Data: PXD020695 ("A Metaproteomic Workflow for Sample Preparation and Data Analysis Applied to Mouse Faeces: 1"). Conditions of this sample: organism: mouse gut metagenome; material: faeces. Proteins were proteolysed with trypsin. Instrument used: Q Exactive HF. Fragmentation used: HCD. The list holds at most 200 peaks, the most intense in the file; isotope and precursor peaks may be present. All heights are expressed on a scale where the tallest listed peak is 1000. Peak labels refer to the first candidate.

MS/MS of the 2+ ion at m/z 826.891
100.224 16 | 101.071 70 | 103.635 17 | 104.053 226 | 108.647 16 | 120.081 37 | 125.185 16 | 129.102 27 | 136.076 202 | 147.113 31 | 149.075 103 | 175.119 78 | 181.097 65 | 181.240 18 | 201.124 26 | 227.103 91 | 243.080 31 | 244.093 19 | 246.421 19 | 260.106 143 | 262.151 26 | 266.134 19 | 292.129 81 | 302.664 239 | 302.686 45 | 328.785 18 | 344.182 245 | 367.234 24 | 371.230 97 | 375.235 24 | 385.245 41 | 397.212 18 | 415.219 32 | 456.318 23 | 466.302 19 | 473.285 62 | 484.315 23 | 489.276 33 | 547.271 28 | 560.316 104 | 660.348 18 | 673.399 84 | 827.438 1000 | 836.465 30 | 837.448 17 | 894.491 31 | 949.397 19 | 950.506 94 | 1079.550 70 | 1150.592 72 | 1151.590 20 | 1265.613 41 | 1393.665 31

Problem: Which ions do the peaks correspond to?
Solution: 101.071: Q immonium, 104.053: M immonium, 136.076: Y immonium, 175.119: y1, 201.124: int(LS), 243.080: b2-NH3, 244.093: int(QD), 260.106: b2, 262.151: y2, 375.235: y3, 489.276: y4, 560.316: y5, 673.399: y6, 836.465: y7, 950.506: y8, 1079.550: y9, 1150.592: y10, 1151.590: y10 13C, 1265.613: y11, 1393.665: y12

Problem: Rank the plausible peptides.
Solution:
  MQQDAENYLANLSR, 99%

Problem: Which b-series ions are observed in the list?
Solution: b2.